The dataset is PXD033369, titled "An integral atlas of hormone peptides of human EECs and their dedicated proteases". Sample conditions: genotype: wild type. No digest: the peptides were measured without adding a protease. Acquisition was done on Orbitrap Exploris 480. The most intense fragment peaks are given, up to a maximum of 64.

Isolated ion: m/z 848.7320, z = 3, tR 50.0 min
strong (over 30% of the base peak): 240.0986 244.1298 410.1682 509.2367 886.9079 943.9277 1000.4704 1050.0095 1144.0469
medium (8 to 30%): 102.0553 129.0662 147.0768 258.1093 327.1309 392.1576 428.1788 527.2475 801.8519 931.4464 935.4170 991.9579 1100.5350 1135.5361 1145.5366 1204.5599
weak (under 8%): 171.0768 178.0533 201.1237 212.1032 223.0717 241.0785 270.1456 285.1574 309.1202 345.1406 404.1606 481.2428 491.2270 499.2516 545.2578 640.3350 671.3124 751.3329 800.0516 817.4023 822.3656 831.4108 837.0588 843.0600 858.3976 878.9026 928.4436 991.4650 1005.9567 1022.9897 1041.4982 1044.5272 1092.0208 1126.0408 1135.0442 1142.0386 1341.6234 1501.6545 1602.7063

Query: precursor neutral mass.
Result 2543.174 Da; calc: (m/z − 1.00728) × 3.

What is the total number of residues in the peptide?
Number of residues: 22.

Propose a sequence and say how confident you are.
EQSTVINGITC(+57.02)HC(+57.02)INGRLSC(+57.02)PQ (confidence 99%)

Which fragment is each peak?
147.0768 (y1), 244.1298 (y2), 404.1606 (y3), 817.4023 (y7), 931.4464 (y8), 1044.5272 (y9), 1204.5599 (y10), 1341.6234 (y11), 671.3124 (y11 2+), 1501.6545 (y12), 751.3329 (y12 2+), 1602.7063 (y13), 801.8519 (y13 2+), 858.3976 (y14 2+), 886.9079 (y15 2+), 943.9277 (y16 2+), 1000.4704 (y17 2+), 1050.0095 (y18 2+), 1100.5350 (y19 2+), 1144.0469 (y20 2+), 258.1093 (b2), 345.1406 (b3), 545.2578 (b5), 129.0662 (y1-H2O), 935.4170 (y16-NH3 2+), 991.4650 (y17-H2O 2+), 991.9579 (y17-NH3 2+), 1041.4982 (y18-NH3 2+), 1092.0208 (y19-NH3 2+), 1135.0442 (y20-H2O 2+), 1135.5361 (y20-NH3 2+), 240.0986 (b2-H2O), 327.1309 (b3-H2O), 428.1788 (b4-H2O), 527.2475 (b5-H2O), 640.3350 (b6-H2O), 1142.0386 (b20-H2O 2+), 102.0553 (a1), 843.0600 (precursor-NH3 3+), 201.1237 (int. TV), 285.1574 (int. ING)

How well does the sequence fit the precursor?
The expected m/z is 848.7299, making the error +2.5 ppm.

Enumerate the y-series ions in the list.
y1, y2, y3, y7, y8, y9, y10, y11, y12, y13, y14, y15, y16, y17, y18, y19 and y20.

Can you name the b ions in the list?
b2, b3 and b5.

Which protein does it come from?
Mucin-6 (MUC6, Q6W4X9), residues 734 to 755.